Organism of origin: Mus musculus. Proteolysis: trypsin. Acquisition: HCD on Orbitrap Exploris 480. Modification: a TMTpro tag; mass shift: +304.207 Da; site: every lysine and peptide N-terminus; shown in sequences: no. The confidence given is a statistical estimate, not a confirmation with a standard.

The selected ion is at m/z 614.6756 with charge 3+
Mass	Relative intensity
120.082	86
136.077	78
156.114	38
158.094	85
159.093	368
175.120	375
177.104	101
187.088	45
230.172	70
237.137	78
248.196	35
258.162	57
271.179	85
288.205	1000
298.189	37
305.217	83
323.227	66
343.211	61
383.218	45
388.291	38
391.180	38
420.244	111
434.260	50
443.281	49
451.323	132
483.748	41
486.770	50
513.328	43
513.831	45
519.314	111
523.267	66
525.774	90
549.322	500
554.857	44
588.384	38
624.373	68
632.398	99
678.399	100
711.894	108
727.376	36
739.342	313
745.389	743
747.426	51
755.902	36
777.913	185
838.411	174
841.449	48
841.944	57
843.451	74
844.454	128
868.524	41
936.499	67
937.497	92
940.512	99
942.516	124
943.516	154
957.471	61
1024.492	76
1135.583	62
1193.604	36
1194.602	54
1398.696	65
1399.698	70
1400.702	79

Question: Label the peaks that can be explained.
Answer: 158.09 -> y1-NH3, 175.12 -> y1, 271.18 -> y2-NH3, 288.21 -> y2, 305.22 -> intact tag, 420.24 -> b1, 443.28 -> b5 2+, 519.31 -> b2, 549.32 -> b7 2+, 632.40 -> b3, 711.89 -> y13 2+, 727.38 -> y7-H2O, 745.39 -> y7, 777.91 -> b12 2+, 868.52 -> b5-NH3, 957.47 -> y9, 1193.60 -> y11-NH3

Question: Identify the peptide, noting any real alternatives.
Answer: DVIPRPDPGTSDLR (very high)